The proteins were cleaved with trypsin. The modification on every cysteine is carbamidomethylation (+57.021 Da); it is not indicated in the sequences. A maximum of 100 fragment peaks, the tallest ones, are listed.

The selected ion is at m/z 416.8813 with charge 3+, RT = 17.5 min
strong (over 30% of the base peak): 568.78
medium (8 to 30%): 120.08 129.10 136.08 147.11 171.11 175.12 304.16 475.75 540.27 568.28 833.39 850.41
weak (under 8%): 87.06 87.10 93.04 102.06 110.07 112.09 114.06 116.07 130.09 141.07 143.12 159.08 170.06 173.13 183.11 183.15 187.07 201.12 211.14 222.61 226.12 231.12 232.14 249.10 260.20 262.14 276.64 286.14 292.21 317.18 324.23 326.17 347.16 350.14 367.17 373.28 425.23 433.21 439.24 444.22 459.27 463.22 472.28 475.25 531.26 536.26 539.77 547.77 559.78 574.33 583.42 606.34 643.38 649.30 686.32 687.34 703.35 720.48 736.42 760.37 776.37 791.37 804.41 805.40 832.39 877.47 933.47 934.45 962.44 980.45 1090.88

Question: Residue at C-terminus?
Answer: Arginine, written R.

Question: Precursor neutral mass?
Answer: The value is 1247.622 Da, the product of (m/z − 1.00728) and 3.

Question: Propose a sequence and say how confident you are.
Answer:
* LGEVFNREER | 99%

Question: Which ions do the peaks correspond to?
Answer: 304.16 = y2; 833.39 = y6-NH3; 175.12 = y1; 568.28 = y9++; 120.08 = imm F; 850.41 = y6; 171.11 = b2; 143.12 = a2; 475.25 = y7++; 102.06 = imm E; 531.26 = y8-NH3++; 686.32 = y5-NH3; 286.14 = GEV internal; 112.09 = imm R-NH3; 539.77 = y8++; 87.06 = imm N; 832.39 = y6-H2O; 703.35 = y5; 433.21 = y3

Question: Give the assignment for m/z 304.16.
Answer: m/z 304.16 is assigned as y2, that is, the last 2 residues (ER), charge 1+.

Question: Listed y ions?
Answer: y1, y2, y3, y5, y6, y7, y8 and y9.

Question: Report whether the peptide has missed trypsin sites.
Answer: Missed cleavages: 1; C-terminal to R7.